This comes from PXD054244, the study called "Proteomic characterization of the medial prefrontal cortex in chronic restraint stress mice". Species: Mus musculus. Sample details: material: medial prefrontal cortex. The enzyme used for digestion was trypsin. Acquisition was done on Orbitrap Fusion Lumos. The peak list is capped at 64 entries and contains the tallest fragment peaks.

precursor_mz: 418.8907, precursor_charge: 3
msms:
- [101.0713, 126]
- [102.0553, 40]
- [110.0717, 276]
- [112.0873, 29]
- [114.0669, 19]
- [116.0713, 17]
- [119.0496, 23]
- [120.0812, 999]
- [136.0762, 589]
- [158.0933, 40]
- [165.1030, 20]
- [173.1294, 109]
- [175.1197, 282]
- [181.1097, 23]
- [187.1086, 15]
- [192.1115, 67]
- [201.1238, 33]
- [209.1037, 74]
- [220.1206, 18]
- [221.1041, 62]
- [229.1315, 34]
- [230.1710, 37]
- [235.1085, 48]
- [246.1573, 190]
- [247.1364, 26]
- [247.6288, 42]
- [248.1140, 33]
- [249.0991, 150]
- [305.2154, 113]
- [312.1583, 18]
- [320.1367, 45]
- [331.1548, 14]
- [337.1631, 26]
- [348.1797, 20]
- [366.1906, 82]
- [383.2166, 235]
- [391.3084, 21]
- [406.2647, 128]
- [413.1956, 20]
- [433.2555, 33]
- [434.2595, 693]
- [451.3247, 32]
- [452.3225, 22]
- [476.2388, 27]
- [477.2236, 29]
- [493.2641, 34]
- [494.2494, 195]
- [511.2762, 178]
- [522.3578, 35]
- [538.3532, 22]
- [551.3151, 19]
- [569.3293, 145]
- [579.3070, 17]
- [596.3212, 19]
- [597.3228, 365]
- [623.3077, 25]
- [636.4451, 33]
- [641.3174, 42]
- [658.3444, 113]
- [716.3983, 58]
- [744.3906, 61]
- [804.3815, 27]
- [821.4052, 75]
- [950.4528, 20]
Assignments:
m/z 120.0812: immonium F
m/z 434.2595: b1
m/z 136.0762: immonium Y
m/z 597.3228: b2
m/z 175.1197: y1
m/z 110.0717: immonium H
m/z 383.2166: y3
m/z 494.2494: y4-NH3
m/z 246.1573: y2
m/z 511.2762: y4
m/z 569.3293: a2
m/z 406.2647: a1
m/z 101.0713: immonium Q
m/z 658.3444: y5
m/z 305.2154: tag ion
m/z 366.1906: y3-NH3
m/z 821.4052: y6
m/z 209.1037: int(HA)
m/z 192.1115: y3++
m/z 744.3906: b3
m/z 716.3983: a3
m/z 247.6288: y4-NH3++
m/z 641.3174: y5-NH3
m/z 158.0933: y1-NH3
m/z 102.0553: immonium E
m/z 229.1315: y2-NH3
m/z 493.2641: y4-H2O
m/z 112.0873: immonium R-NH3
m/z 804.3815: y6-NH3
m/z 337.1631: int(QHA)
m/z 181.1097: int(HA-CO)
m/z 413.1956: int(FQH)
m/z 220.1206: y5+++
m/z 579.3070: b2-H2O
Potential peptides:
* (tmtpro)-EYFQHAR: 99%
Chemical formula: C51[13C]7H84N14[15N]2O15 | Precursor error: +2.0 ppm | Matched intensity: 84% | Backbone bonds with an ion: 6 of 6 | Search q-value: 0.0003 | Order not shown by the fragments: none